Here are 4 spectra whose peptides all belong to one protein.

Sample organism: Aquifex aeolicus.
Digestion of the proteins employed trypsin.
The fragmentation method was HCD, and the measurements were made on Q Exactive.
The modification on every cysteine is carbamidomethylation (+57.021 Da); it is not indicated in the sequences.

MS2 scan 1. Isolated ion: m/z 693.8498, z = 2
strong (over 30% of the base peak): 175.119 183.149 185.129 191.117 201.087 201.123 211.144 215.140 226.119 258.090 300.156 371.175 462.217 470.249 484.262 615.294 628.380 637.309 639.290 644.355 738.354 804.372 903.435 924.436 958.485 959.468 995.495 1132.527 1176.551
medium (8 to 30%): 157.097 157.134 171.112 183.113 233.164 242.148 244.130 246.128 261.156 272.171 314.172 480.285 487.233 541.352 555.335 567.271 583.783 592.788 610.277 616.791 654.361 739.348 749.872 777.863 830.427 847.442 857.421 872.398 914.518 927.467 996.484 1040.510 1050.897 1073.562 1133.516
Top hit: LPCLVNLDDKEA 99%
Marked peaks: 183.149: a_2, 201.087: y_2-H2O, 211.144: b_2, 371.175: b_3, 462.217: y_4, 484.262: b_4, 487.233: internal CLVN, 637.309: y_11^2, 804.372: y_7, 903.435: y_8, 1040.510: b_9, 1176.551: y_10

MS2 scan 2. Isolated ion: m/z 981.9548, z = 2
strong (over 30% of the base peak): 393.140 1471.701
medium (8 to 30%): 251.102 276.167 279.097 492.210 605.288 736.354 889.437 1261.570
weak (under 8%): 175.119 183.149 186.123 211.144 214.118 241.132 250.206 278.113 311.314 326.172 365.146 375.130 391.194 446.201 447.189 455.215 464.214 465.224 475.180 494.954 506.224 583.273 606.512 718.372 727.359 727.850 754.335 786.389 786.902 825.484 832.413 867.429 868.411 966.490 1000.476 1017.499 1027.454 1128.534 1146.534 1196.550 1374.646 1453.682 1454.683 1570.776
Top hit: DYNVPLDEQGNIVDDTR 99%
Marked peaks: 175.119: y_1, 183.149: internal PL-CO, 186.123: internal NV-CO, 211.144: internal PL, 214.118: internal NV, 251.102: a_2, 276.167: y_2, 278.113: internal YN, 279.097: b_2, 326.172: internal PLD, 365.146: a_3, 375.130: b_3-H2O, 391.194: y_3, 393.140: b_3, 455.215: internal PLDE, 464.214: a_4, 475.180: b_4-NH3, 492.210: b_4, 506.224: y_4, 583.273: internal PLDEQ, 605.288: y_5, 718.372: y_6, 736.354: y_13^2, 832.413: y_7, 889.437: y_8, 1000.476: y_9-NH3, 1017.499: y_9, 1128.534: y_10-H2O, 1146.534: y_10, 1261.570: y_11, 1374.646: y_12, 1453.682: y_13-H2O, 1454.683: y_13-NH3, 1471.701: y_13, 1570.776: y_14

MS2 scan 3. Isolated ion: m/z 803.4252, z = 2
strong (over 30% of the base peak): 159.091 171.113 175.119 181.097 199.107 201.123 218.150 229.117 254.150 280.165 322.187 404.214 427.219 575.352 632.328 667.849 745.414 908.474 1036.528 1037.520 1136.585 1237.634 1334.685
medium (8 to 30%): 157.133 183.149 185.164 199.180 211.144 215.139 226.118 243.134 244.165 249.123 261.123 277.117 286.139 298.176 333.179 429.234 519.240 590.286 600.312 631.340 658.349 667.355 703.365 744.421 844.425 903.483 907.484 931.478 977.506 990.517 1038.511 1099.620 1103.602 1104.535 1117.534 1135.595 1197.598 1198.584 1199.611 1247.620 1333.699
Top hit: ASLPTVEYLLDAN(+0.98)AK 99%
Marked peaks: 201.123: y_2-NH3, 218.150: y_2, 244.165: a_3, 254.150: b_3-H2O, 280.165: internal SLP-H2O, 298.176: internal SLP, 333.179: y_3, 404.214: y_4, 427.219: internal PTVE, 519.240: y_5, 590.286: internal PTVEY, 632.328: y_6, 667.849: y_12^2, 703.365: internal PTVEYL, 745.414: y_7, 908.474: y_8, 1037.520: y_9, 1136.585: y_10, 1237.634: y_11, 1334.685: y_12

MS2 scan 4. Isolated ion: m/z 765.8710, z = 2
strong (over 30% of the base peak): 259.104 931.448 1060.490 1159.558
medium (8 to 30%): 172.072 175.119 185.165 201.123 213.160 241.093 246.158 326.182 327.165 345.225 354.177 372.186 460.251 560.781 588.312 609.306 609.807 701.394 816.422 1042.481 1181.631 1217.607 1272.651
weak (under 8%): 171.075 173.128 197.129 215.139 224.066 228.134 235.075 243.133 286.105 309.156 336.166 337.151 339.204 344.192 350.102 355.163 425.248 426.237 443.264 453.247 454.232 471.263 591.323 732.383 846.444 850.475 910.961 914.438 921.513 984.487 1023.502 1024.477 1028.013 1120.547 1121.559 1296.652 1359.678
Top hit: GNSLVEDDLQDVAR 99%
Marked peaks: 172.072: b_2, 173.128: internal SL-CO, 175.119: y_1, 185.165: internal LV-CO, 201.123: internal SL, 213.160: internal LV, 241.093: b_3-H2O, 246.158: y_2, 259.104: b_3, 344.192: a_4, 345.225: y_3, 354.177: b_4-H2O, 355.163: b_4-NH3, 372.186: b_4, 453.247: b_5-H2O, 454.232: b_5-NH3, 460.251: y_4, 588.312: y_5, 701.394: y_6, 816.422: y_7, 931.448: y_8, 1042.481: y_9-H2O, 1060.490: y_9, 1159.558: y_10, 1272.651: y_11, 1359.678: y_12

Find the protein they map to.
Phosphoglycerate kinase (pgk, O66519).

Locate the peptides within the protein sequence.
DYNVPLDEQGNIVDDTR (22-38), ASLPTVEYLLDANAK (41-55), GNSLVEDDLQDVAR (236-249), LPCLVNLDDKEA (386-397).

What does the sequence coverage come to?
15% of the sequence (58 out of 397 residues).